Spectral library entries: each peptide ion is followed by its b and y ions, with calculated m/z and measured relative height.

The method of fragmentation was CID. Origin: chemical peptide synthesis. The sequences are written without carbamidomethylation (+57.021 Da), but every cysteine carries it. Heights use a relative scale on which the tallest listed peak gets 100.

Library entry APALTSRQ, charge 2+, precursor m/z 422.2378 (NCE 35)
• (147.076 6) [y_1+]
• (169.097 21) [b_2+]
• (240.134 23) [b_3+]
• (246.132 1) [y_4++]
• (303.178 5) [y_2+]
• (338.193 5) [y_6++]
• (349.203 7) [b_7++]
• (353.218 34) [b_4+]
• (386.719 100) [y_7++]
• (390.210 31) [y_3+]
• (454.266 10) [b_5+]
• (491.257 88) [y_4+]
• (604.341 29) [y_5+]
• (675.378 51) [y_6+]
• (697.399 19) [b_7+]
• (772.431 1) [y_7+]

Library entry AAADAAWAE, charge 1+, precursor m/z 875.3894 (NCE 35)
• (329.146 9) [b_4+]
• (400.183 11) [b_5+]
• (405.177 7) [y_3+]
• (471.220 34) [b_6+]
• (476.214 3) [y_4+]
• (657.299 100) [b_7+]
• (662.278 7) [y_6+]
• (728.336 98) [b_8+]
• (733.315 4) [y_7+]
• (804.352 3) [y_8+]

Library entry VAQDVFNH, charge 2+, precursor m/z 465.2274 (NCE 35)
• (156.077 33) [y_1+]
• (171.113 16) [b_2+]
• (258.632 2) [y_4++]
• (270.120 10) [y_2+]
• (299.171 14) [b_3+]
• (316.145 2) [y_5++]
• (380.175 100) [y_6++]
• (414.198 14) [b_4+]
• (415.693 20) [y_7++]
• (417.188 47) [y_3+]
• (513.267 19) [b_5+]
• (516.257 15) [y_4+]
• (631.283 55) [y_5+]
• (660.335 3) [b_6+]
• (759.342 39) [y_6+]
• (774.378 25) [b_7+]
• (830.379 10) [y_7+]

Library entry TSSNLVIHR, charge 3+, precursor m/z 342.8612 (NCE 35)
• (175.119 3) [y_1+]
• (189.087 12) [b_2+]
• (213.135 5) [y_3++]
• (262.669 2) [y_4++]
• (312.178 6) [y_2+]
• (319.211 2) [y_5++]
• (376.232 3) [y_6++]
• (390.162 2) [b_4+]
• (419.748 100) [y_7++]
• (425.262 32) [y_3+]
• (426.732 8) [b_8++]
• (463.264 22) [y_8++]
• (503.246 11) [b_5+]
• (524.330 3) [y_4+]
• (602.314 1) [b_6+]

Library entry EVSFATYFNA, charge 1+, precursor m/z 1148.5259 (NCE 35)
• (351.166 4) [y_3+]
• (463.219 4) [b_4+]
• (514.230 6) [y_4+]
• (534.256 44) [b_5+]
• (615.277 28) [y_5+]
• (635.304 15) [b_6+]
• (686.314 22) [y_6+]
• (798.367 74) [b_7+]
• (833.383 26) [y_7+]
• (920.415 41) [y_8+]
• (945.435 100) [b_8+]
• (1059.478 87) [b_9+]

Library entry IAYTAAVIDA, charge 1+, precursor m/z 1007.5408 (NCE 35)
• (318.166 1) [y_3+]
• (417.234 1) [y_4+]
• (488.271 3) [y_5+]
• (520.277 5) [b_5+]
• (559.309 9) [y_6+]
• (591.314 17) [b_6+]
• (660.356 2) [y_7+]
• (690.382 100) [b_7+]
• (803.466 87) [b_8+]
• (823.420 3) [y_8+]
• (918.493 47) [b_9+]

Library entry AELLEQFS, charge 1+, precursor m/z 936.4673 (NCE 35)
• (314.171 2) [b_3+]
• (381.177 2) [y_3+]
• (427.255 3) [b_4+]
• (510.219 4) [y_4+]
• (556.298 9) [b_5+]
• (623.304 3) [y_5+]
• (684.356 30) [b_6+]
• (736.388 8) [y_6+]
• (831.425 100) [b_7+]
• (865.430 1) [y_7+]

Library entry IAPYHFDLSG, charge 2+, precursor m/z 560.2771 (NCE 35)
• (163.071 2) [y_2+]
• (185.128 9) [b_2+]
• (276.155 2) [y_3+]
• (445.245 1) [b_4+]
• (468.217 100) [y_8++]
• (503.735 4) [y_9++]
• (522.761 19) [b_9++]
• (538.251 14) [y_5+]
• (582.303 3) [b_5+]
• (675.310 1) [y_6+]
• (729.372 1) [b_6+]
• (844.399 4) [b_7+]
• (935.426 31) [y_8+]
• (957.483 9) [b_8+]
• (1006.463 1) [y_9+]

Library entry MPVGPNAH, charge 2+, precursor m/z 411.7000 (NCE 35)
• (156.077 11) [y_1+]
• (219.608 3) [y_4++]
• (227.114 1) [y_2+]
• (229.101 8) [b_2+]
• (297.653 11) [y_6++]
• (328.169 30) [b_3+]
• (341.157 1) [y_3+]
• (346.180 100) [y_7++]
• (385.190 8) [b_4+]
• (438.210 12) [y_4+]
• (495.231 43) [y_5+]
• (594.299 35) [y_6+]
• (596.286 2) [b_6+]
• (667.323 10) [b_7+]
• (691.352 35) [y_7+]

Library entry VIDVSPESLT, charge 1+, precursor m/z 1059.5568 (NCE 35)
• (427.255 3) [b_4+]
• (514.287 4) [b_5+]
• (546.277 30) [y_5+]
• (633.309 15) [y_6+]
• (732.377 3) [y_7+]
• (740.383 6) [b_7+]
• (827.415 19) [b_8+]
• (847.404 7) [y_8+]
• (940.499 100) [b_9+]

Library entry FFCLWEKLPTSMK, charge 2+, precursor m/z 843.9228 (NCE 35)
• (278.153 3) [y_2+]
• (295.144 6) [b_2+]
• (365.185 12) [y_3+]
• (455.175 37) [b_3+]
• (466.233 5) [y_4+]
• (467.257 2) [y_8++]
• (560.297 4) [y_9++]
• (562.784 2) [b_8++]
• (563.286 100) [y_5+]
• (568.259 12) [b_4+]
• (611.310 3) [b_9++]
• (616.839 6) [y_10++]
• (661.834 2) [b_10++]
• (676.370 49) [y_6+]
• (696.854 93) [y_11++]
• (705.350 2) [b_11++]
• (754.338 22) [b_5+]
• (770.870 28) [b_12++]
• (804.465 68) [y_7+]
• (883.381 28) [b_6+]
• (933.507 62) [y_8+]
• (1011.476 9) [b_7+]
• (1119.587 85) [y_9+]
• (1124.560 78) [b_8+]
• (1221.613 4) [b_9+]
• (1232.671 30) [y_10+]
• (1322.660 5) [b_10+]
• (1392.701 16) [y_11+]
• (1409.692 6) [b_11+]
• (1540.733 9) [b_12+]

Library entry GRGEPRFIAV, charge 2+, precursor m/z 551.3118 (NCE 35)
• (189.123 4) [y_2+]
• (214.130 5) [b_2+]
• (271.151 3) [b_3+]
• (327.178 13) [b_6++]
• (400.194 82) [b_4+]
• (416.240 4) [y_7++]
• (449.276 9) [y_4+]
• (457.254 13) [b_8++]
• (492.772 32) [b_9++]
• (497.247 3) [b_5+]
• (522.801 13) [y_9++]
• (653.348 3) [b_6+]
• (702.430 100) [y_6+]
• (831.472 3) [y_7+]
• (888.494 24) [y_8+]
• (913.500 1) [b_8+]
• (984.537 1) [b_9+]